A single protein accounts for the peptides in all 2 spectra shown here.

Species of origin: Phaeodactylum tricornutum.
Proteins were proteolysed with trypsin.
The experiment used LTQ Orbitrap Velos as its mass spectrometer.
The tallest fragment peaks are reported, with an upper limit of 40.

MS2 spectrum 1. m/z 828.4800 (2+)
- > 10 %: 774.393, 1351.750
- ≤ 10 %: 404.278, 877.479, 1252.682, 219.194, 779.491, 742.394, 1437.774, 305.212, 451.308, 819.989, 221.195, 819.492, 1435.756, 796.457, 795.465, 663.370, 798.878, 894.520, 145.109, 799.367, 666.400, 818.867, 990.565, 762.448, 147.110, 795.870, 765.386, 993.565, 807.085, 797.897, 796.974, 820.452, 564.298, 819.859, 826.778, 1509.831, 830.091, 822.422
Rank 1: (itraq8)-VC(cam)VVDLSQK(itraq8), secure, 99%
Fragment annotation: 404.28 (b1), 877.48 (b5), 1252.68 (y8), 779.49 (y4), 305.21 (tag ion), 819.99 (p-H2O(2+) isotope), 819.49 (p-H2O(2+)), 663.37 (b3), 894.52 (y5), 666.40 (y3), 990.57 (b6), 762.45 (b4)

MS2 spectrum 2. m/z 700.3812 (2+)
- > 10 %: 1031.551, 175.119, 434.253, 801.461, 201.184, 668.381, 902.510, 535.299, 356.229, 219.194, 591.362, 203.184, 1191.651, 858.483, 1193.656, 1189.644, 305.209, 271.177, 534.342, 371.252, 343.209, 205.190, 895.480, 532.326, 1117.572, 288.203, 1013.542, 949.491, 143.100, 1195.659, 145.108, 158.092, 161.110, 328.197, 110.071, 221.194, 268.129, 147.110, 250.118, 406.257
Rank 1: (itraq8)-ETPSM(ox)FVLR, secure, 99%
Fragment annotation: 175.12 (y1), 434.25 (b1), 801.46 (y7-CH4SO), 668.38 (p-CH4SO(2+)), 902.51 (y8-CH4SO), 535.30 (b2), 271.18 (y2-NH3), 534.34 (y4), 288.20 (y2), 949.49 (y8-NH3), 158.09 (y1-NH3), 406.26 (a1)

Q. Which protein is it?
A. UDP-glucose 6-dehydrogenase (PTTT1_LOCUS43523, A0A8J9SGH1).

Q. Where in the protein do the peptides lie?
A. VCVVDLSQK (3-11), ETPSMFVLR (317-325).

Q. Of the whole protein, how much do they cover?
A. 18 of 444 residues (4%).